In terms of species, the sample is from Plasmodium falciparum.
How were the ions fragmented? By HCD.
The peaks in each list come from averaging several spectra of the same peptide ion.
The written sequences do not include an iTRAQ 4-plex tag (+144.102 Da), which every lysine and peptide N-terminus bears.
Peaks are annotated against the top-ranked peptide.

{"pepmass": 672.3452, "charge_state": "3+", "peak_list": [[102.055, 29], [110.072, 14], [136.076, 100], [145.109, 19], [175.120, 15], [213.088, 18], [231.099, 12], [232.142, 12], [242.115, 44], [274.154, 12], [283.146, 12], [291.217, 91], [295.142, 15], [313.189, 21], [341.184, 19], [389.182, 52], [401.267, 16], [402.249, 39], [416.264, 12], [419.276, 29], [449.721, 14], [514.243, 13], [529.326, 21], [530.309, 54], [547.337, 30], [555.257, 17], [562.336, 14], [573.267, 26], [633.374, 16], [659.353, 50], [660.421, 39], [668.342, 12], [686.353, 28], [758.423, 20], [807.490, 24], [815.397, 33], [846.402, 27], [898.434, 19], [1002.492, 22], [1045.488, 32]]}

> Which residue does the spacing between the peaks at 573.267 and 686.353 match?
The spacing comes out at 113.086. That corresponds to leucine or isoleucine (L/I), residue mass 113.084.

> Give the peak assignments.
{"102.055": "imm E", "136.076": "imm Y", "145.109": "intact tag", "213.088": "int. DP", "231.099": "int. ET", "274.154": "b1", "291.217": "y1", "389.182": "b2", "401.267": "y2-H2O", "402.249": "y2-NH3", "419.276": "y2", "529.326": "y3-H2O", "530.309": "y3-NH3", "547.337": "y3", "555.257": "b4-H2O", "573.267": "b4", "660.421": "y4", "668.342": "b5-H2O", "686.353": "b5", "807.490": "y5", "815.397": "b6", "898.434": "b7-H2O", "1045.488": "b8"}

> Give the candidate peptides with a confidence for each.
EDPSLETEYFIQQK - 99%

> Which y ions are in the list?
y1, y2, y3, y4 and y5.

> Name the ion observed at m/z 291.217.
Peak m/z 291.217 -> y1: the last residue (K), charge 1+.

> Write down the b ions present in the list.
b1, b2, b4, b5, b6 and b8.